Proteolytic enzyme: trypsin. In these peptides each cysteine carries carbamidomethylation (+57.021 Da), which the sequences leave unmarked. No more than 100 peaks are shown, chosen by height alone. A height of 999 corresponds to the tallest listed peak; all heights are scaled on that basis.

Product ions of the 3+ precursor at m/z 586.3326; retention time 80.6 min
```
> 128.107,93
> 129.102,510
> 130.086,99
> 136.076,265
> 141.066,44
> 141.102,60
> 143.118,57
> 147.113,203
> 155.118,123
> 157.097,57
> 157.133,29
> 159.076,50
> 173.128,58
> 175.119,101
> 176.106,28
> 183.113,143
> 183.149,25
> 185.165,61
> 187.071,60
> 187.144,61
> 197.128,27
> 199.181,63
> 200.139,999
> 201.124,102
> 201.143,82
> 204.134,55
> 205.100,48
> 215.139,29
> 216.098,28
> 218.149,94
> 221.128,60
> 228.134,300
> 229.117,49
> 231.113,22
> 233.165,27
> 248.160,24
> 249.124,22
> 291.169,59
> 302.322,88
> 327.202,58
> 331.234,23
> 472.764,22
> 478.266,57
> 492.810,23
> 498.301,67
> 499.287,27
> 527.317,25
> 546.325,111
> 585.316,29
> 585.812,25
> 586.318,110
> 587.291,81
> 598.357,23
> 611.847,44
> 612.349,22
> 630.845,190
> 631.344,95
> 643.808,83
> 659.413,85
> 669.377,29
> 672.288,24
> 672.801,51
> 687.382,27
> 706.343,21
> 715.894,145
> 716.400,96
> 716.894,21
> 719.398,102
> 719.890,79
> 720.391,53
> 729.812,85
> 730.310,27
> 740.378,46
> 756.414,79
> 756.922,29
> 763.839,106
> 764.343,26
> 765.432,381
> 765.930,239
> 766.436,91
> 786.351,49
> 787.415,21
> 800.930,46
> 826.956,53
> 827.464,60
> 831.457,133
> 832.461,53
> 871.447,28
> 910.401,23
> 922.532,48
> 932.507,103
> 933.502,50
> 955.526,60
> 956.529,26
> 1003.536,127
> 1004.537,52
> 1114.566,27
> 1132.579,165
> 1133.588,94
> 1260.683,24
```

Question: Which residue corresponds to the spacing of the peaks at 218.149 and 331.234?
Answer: The spacing of 113.085 matches leucine or isoleucine (L/I), whose residue mass is 113.084.

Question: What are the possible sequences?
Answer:
1) NIVGIKEATGDLSQIAK (0.99)

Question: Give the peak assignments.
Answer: 147.113 = y1, 218.149 = y2, 331.234 = y3, 546.325 = y5, 659.413 = y6, 831.457 = y8, 932.507 = y9, 1003.536 = y10, 1132.579 = y11, 1260.683 = y12, 630.845 = y12²⁺, 687.382 = y13²⁺, 715.894 = y14²⁺, 765.432 = y15²⁺, 228.134 = b2, 327.202 = b3, 129.102 = y1-H2O, 130.086 = y1-NH3, 201.124 = y2-NH3, 756.414 = y7-H2O, 1114.566 = y11-H2O, 200.139 = a2, 141.066 = int. TG-H2O, 157.097 = int. VG, 159.076 = int. TG, 216.098 = int. SQ, 229.117 = int. DL, 201.143 = a2 iso1, 631.344 = y12²⁺ iso1, 716.400 = y14²⁺ iso1, 765.930 = y15²⁺ iso1, 766.436 = y15²⁺ iso2, 832.461 = y8 iso1, 1004.537 = y10 iso1, 1133.588 = y11 iso1

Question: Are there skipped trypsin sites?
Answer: 1 found, after K6.

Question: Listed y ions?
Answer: y1, y2, y3, y5, y6, y8, y9, y10, y11, y12, y13, y14 and y15.